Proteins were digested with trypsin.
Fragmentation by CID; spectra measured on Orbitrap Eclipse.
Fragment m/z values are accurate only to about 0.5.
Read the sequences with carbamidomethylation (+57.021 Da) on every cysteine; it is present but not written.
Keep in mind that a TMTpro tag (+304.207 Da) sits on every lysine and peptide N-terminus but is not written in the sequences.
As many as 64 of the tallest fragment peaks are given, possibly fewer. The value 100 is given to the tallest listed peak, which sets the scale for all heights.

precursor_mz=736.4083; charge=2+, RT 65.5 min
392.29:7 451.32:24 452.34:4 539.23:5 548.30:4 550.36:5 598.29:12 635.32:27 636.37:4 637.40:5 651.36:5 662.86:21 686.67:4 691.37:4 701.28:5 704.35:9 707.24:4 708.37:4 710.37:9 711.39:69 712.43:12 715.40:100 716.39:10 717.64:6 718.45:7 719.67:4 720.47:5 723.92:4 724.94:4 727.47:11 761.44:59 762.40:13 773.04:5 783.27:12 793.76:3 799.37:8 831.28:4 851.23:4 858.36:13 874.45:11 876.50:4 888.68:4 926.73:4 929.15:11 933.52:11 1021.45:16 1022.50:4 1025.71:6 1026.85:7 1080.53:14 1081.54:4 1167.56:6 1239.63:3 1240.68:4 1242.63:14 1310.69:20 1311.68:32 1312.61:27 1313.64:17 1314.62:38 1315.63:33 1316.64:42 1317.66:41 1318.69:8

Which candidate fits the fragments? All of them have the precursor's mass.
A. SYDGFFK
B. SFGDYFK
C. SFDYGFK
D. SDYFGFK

Answer: B

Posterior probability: 0.99
Annotated peaks: 451.32 = y1 | 598.29 = y2 | 761.44 = y3 | 876.50 = y4 | 933.52 = y5 | 1080.53 = y6 | 392.29 = b1 | 539.23 = b2 | 711.39 = b4 | 874.45 = b5 | 1021.45 = b6 | 727.47 = precursor-H2O^2 | 452.34 = y1 iso1 | 712.43 = b4 iso1 | 762.40 = y3 iso1 | 1022.50 = b6 iso1 | 1081.54 = y6 iso1